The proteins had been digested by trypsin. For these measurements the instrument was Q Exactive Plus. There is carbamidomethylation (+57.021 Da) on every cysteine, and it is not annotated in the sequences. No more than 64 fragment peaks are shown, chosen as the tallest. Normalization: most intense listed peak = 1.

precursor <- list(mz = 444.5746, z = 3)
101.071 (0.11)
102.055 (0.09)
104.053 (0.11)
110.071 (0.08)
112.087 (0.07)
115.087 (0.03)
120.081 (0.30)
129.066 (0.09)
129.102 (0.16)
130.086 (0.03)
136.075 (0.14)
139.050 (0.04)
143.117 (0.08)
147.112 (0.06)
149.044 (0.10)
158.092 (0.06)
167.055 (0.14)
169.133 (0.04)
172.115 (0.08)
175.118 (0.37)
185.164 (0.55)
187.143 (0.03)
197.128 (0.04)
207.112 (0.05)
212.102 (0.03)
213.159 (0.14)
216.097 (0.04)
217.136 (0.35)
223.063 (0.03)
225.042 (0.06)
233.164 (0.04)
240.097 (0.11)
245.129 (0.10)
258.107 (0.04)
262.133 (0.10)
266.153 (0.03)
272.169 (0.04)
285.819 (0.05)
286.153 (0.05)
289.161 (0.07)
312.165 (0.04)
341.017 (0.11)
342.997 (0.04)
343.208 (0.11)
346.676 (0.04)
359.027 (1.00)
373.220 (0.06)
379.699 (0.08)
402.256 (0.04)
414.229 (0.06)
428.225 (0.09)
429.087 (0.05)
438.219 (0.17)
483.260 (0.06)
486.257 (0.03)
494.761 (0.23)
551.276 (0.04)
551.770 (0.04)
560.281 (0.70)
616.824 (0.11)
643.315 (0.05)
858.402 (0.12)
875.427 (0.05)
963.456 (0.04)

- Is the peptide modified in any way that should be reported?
  No reportable modification.

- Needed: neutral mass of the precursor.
  1330.702 Da, which is the difference m/z − 1.00728 multiplied by 3.

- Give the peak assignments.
  560.281 = y9^2, 185.164 = a2, 175.118 = y1, 494.761 = y8^2, 438.219 = y7^2, 213.159 = b2, 858.402 = y7-NH3, 101.071 = imm Q, 104.053 = imm M, 616.824 = y10^2, 102.055 = imm E, 112.087 = imm R-NH3, 158.092 = y1-NH3, 875.427 = y7, 643.315 = y5-NH3, 551.276 = y9-H2O^2, 551.770 = y9-NH3^2, 402.256 = y3, 266.153 = y4^2

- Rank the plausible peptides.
  VIMLSQEEARR, probability 99%

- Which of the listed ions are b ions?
  b2.